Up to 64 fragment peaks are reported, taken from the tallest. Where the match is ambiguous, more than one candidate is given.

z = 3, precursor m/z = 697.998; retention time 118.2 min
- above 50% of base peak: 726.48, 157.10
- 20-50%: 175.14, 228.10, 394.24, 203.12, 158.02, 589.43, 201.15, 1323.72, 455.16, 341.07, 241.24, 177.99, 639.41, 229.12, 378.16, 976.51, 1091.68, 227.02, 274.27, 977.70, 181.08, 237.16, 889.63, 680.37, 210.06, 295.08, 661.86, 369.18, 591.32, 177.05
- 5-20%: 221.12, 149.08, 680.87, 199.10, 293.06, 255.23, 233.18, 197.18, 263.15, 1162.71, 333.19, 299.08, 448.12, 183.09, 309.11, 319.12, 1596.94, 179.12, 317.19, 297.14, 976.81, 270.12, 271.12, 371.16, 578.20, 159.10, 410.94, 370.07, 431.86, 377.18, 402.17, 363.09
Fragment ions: none
Assignment: unknown
Precursor neutral mass: 2090.972 Da

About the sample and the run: Digest: trypsin. Fragmentation mode: HCD. Low-resolution MS/MS; allow 0.5 m/z on fragment masses.